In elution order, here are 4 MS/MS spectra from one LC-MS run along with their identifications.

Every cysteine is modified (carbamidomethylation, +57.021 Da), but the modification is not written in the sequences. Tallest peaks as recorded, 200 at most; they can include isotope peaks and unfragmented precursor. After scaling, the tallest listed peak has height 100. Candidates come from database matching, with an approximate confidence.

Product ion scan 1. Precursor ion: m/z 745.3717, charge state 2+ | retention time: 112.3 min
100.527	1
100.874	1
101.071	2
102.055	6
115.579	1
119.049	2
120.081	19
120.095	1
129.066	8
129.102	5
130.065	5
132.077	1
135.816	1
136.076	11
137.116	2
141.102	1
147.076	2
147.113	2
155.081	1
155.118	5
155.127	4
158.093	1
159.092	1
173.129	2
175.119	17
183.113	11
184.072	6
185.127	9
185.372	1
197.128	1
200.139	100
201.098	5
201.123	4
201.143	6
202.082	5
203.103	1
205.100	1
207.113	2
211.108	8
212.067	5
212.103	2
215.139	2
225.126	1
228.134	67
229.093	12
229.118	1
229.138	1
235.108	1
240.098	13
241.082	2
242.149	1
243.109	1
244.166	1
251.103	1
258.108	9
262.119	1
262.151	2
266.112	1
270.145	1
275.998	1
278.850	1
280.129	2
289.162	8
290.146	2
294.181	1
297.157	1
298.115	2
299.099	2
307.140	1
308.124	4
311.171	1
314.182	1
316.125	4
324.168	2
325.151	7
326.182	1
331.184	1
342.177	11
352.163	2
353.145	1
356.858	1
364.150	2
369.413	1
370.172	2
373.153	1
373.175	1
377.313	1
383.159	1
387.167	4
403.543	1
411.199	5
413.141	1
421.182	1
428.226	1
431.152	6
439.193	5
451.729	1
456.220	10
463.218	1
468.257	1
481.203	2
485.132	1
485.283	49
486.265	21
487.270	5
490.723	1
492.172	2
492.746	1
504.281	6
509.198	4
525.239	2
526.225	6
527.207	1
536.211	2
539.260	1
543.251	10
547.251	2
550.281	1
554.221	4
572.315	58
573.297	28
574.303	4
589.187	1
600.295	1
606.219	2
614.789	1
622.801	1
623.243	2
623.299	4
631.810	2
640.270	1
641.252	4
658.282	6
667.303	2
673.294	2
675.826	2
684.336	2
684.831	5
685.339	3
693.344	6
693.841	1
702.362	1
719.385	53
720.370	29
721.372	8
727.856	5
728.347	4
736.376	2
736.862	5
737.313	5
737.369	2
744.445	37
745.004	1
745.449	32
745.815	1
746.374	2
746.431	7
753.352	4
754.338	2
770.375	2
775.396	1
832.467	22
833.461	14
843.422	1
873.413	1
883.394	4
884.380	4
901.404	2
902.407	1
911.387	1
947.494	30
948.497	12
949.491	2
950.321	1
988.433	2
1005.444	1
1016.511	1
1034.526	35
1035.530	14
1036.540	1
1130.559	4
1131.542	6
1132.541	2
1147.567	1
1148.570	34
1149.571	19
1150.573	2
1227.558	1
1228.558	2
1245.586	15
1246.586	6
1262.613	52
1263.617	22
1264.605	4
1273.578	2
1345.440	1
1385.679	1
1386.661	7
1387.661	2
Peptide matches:
* NLNNSN[Deamidated]LFSPVNR [high]
PTMs: deamidation on N6; Formula: C63H100N20O22; Precursor error: -2.2 ppm; Protein match: Nuclear pore complex protein Nup98-Nup96 (NUP98, P52948); Organism: Homo sapiens
Annotated peaks: 120.081 Imm-F, 158.093 y1-NH3, 175.119 y1, 184.072 int NS-H2O, 197.128 int PV, 200.139 a2, 201.098 int NN-CO, 201.123 int N[Deamidated]L-CO, 201.143 a2 13C, 202.082 int NS, 207.113 int FS-CO, 211.108 b2-NH3, 228.134 b2, 229.093 int NN, 229.118 int N[Deamidated]L, 229.138 b2 13C, 235.108 int FS, 289.162 y2, 298.115 int NNS-H2O, 311.171 int PVN, 314.182 a3, 316.125 int NNS, 324.168 b3-H2O, 325.151 b3-NH3, 342.177 b3, 428.226 a4, 431.152 int NNSN[Deamidated], 439.193 b4-NH3, 456.220 b4, 463.218 int SN[Deamidated]LF, 468.257 y4-NH3, 485.283 y4, 525.239 b5-H2O, 526.225 b5-NH3, 543.251 b5, 572.315 y5, 622.801 y11-H2O++, 623.299 y11-NH3++, 631.810 y11++, 640.270 b6-H2O, 641.252 b6-NH3, 658.282 b6, 702.362 y6-NH3, 719.385 y6, 736.862 parent-NH3++, 737.369 parent-NH3++ 13C, 753.352 b7-H2O, 754.338 b7-NH3, 832.467 y7, 901.404 b8-NH3, 902.407 b8-NH3 13C, 947.494 y8, 948.497 y8 13C, 988.433 b9-NH3, 1016.511 y9-H2O, 1034.526 y9, 1035.530 y9 13C, 1036.540 y9 13C2, 1130.559 y10-H2O, 1131.542 y10-NH3, 1132.541 y10-NH3 13C, 1148.570 y10, 1149.571 y10 13C, 1150.573 y10 13C2, 1245.586 y11-NH3, 1246.586 y11-NH3 13C, 1262.613 y11, 1263.617 y11 13C

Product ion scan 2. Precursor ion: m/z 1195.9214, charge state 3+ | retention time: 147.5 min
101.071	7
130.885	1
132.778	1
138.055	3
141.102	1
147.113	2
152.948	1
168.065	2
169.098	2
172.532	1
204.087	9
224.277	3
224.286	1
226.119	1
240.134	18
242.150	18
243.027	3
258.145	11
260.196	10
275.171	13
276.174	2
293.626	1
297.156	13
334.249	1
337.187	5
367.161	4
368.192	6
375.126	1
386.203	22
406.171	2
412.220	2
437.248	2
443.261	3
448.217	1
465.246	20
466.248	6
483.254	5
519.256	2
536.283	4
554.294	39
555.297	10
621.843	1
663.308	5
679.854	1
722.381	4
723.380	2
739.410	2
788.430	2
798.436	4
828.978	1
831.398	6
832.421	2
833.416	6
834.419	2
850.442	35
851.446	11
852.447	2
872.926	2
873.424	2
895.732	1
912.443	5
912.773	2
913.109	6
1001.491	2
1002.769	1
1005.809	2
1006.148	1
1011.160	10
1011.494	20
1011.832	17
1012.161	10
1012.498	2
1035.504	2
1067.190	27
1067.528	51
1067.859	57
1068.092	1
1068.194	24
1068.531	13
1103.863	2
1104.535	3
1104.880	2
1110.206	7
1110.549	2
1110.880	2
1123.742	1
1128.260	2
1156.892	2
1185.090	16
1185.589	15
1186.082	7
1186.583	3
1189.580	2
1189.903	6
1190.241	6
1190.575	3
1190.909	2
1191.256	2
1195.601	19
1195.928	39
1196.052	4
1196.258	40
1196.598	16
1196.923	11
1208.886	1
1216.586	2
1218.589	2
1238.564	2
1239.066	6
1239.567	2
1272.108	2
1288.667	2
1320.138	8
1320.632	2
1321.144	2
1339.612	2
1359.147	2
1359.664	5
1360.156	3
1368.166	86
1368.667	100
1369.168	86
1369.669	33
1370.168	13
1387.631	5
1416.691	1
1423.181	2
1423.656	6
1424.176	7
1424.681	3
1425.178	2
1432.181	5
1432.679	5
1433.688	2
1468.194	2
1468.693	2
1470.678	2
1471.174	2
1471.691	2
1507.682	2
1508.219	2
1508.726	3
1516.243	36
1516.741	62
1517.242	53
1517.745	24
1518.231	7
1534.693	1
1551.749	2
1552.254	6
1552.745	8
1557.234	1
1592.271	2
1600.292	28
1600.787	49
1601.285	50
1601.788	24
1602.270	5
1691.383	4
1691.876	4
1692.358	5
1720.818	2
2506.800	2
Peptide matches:
* GSLQPAPAQPPGDPAAQASVSNGEDAGGGAGRELVDLK isolated at M+1 [fairly high]
PTMs: none; Formula: C150H242N46O56; Protein match: Ubiquitin domain-containing protein UBFD1 (UBFD1, O14562); Organism: Homo sapiens
Annotated peaks: 101.071 Imm-Q, 141.102 int PA-CO, 147.113 y1, 169.098 int PA, 226.119 int QP, 240.134 b3-H2O, 242.150 int LQ, 258.145 b3, 260.196 y2, 297.156 int QPA, 337.187 int PAPA, 367.161 int PPGD, 368.192 b4-H2O, 386.203 b4, 465.246 b5-H2O, 466.248 b5-H2O 13C, 483.254 b5, 536.283 b6-H2O, 554.294 b6, 555.297 b6 13C, 621.843 y13++, 722.381 b8, 723.380 b8 13C, 832.421 b9-H2O, 833.416 b9-NH3, 834.419 b9-NH3 13C, 850.442 b9, 851.446 b9 13C, 852.447 b9 13C2, 872.926 y18++, 873.424 y18++ 13C, 1001.491 y21++, 1185.090 y25++, 1185.589 y25++ 13C, 1186.082 y25++ 13C2, 1186.583 y25++ 13C3, 1189.580 parent-H2O+++, 1189.903 parent-NH3+++, 1190.241 parent-NH3+++ 13C, 1190.575 parent-NH3+++ 13C2, 1190.909 parent-NH3+++ 13C3, 1216.586 b13, 1359.147 y29-H2O++, 1359.664 y29-NH3++, 1360.156 y29-NH3++ 13C, 1368.166 y29++, 1368.667 y29++ 13C, 1369.168 y29++ 13C2, 1369.669 y29++ 13C3, 1423.181 y30-H2O++, 1432.181 y30++, 1432.679 y30++ 13C, 1516.243 y32++, 1516.741 y32++ 13C, 1517.242 y32++ 13C2, 1517.745 y32++ 13C3, 1551.749 y33++, 1552.254 y33++ 13C, 1552.745 y33++ 13C2, 1600.292 y34++, 1600.787 y34++ 13C, 1601.285 y34++ 13C2, 1601.788 y34++ 13C3

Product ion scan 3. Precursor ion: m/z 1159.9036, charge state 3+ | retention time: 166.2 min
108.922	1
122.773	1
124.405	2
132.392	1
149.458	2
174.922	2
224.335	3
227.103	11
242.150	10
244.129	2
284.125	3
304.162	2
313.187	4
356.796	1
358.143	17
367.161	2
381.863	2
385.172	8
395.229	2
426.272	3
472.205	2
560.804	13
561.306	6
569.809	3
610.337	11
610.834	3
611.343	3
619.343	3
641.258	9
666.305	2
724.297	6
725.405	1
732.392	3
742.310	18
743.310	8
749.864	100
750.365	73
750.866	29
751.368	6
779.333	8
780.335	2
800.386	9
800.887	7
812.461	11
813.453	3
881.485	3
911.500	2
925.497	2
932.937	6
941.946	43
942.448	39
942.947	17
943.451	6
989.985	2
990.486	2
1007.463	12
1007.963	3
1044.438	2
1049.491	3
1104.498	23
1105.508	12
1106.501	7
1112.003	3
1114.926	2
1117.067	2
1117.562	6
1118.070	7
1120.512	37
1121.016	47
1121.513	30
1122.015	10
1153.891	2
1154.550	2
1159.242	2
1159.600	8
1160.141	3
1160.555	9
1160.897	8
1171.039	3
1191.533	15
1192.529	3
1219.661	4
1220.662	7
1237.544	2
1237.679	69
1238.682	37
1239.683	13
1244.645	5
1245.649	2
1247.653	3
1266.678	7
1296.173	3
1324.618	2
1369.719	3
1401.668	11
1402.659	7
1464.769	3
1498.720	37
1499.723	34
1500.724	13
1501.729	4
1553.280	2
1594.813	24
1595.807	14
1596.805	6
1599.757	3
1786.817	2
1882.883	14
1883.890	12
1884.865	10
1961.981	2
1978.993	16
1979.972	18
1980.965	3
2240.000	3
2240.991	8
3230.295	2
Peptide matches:
* LQALKEEPQTVPEMPGETPPLSPIDMESQER isolated at M+1 [fairly high]
PTMs: none; Formula: C149H242N38O53S2; Protein match: Transcription factor Jun (JUN, P05412); Organism: Homo sapiens
Annotated peaks: 227.103 int EP, 242.150 b2, 284.125 int PGE, 304.162 y2, 313.187 b3, 358.143 int PEM, 385.172 int PGET, 395.229 int PPLS, 426.272 b4, 560.804 b10-H2O++, 561.306 b10-H2O++ 13C, 569.809 b10++, 610.337 b11-H2O++, 610.834 b11-H2O++ 13C, 619.343 b11++, 641.258 int PEMPGE, 732.392 b13++, 749.864 y13++, 750.365 y13++ 13C, 750.866 y13++ 13C2, 751.368 y13++ 13C3, 779.333 y6, 780.335 y6 13C, 800.386 y14++, 800.887 y14++ 13C, 932.937 y17-H2O++, 941.946 y17++, 942.448 y17++ 13C, 942.947 y17++ 13C2, 943.451 y17++ 13C3, 989.985 b18++, 990.486 b18++ 13C, 1104.498 y9, 1105.508 y9 13C, 1112.003 y20-NH3++, 1120.512 y20++, 1121.016 y20++ 13C, 1121.513 y20++ 13C2, 1122.015 y20++ 13C3, 1153.891 parent-NH3+++, 1191.533 y10, 1192.529 y10 13C, 1219.661 b11-H2O, 1220.662 b11-NH3, 1237.679 b11, 1238.682 b11 13C, 1239.683 b11 13C2, 1324.618 y24-NH3++, 1401.668 y12, 1498.720 y13, 1499.723 y13 13C, 1500.724 y13 13C2, 1501.729 y13 13C3, 1594.813 b14, 1595.807 b14 13C, 1596.805 b14 13C2, 1599.757 y14, 1882.883 y17, 1883.890 y17 13C, 1978.993 b18

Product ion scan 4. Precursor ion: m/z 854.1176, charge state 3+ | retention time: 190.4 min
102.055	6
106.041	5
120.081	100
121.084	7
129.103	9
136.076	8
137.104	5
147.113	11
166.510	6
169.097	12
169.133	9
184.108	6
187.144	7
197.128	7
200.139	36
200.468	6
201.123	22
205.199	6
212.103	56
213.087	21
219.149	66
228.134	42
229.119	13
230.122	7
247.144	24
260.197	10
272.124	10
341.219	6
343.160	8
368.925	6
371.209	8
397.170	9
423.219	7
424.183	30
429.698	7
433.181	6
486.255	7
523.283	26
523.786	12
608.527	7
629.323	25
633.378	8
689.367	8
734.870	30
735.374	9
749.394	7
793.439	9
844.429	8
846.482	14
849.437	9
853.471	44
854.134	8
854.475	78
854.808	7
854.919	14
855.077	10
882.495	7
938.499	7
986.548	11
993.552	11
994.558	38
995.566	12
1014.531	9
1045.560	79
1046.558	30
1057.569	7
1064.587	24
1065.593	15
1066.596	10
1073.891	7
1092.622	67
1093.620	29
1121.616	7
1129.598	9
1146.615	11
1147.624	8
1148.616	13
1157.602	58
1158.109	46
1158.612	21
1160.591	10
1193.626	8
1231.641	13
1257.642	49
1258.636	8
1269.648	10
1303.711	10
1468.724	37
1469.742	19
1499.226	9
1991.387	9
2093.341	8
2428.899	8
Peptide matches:
* VFGPTIVAHAVPNPDPVTMLQ[Deamidated]DIK [fairly high]
PTMs: deamidation on Q21; Formula: C117H186N28O34S; Precursor error: -3.8 ppm; Protein match: Rac GTPase-activating protein 1 (RACGAP1, Q9H0H5); Organism: Homo sapiens
Annotated peaks: 120.081 Imm-F, 121.084 Imm-F 13C, 129.103 y1-H2O, 147.113 y1, 169.133 int VP-CO, 184.108 int PN-CO, 197.128 int VP, 201.123 int VT, 212.103 int PN, 213.087 int PD, 219.149 a2, 229.119 int DI, 247.144 b2, 260.197 y2, 424.183 int PNPD, 486.255 y4-H2O, 523.283 y9++, 523.786 y9++ 13C, 629.323 y11++, 734.870 y13++, 735.374 y13++ 13C, 749.394 b15-H2O++, 849.437 y7, 993.552 b10, 1045.560 y9, 1046.558 y9 13C, 1092.622 b11, 1093.620 b11 13C, 1148.616 y22-H2O++, 1157.602 y22++, 1158.109 y22++ 13C, 1158.612 y22++ 13C2, 1160.591 y10, 1257.642 y11, 1258.636 y11 13C, 1303.711 b13, 1468.724 y13

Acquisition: The biological source of the sample is Homo sapiens. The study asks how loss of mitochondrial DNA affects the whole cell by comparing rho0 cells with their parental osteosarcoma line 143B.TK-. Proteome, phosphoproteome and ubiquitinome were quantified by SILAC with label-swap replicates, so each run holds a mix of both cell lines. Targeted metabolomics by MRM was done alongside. The sample: material: cells; strain: 143B.TK- and its rho0 derivative (mixed); method: SILAC labelling, Q Exactive; silac mix: rho0 cells versus parental 143B.TK- cells. enzyme=trypsin. Fragmentation type: HCD.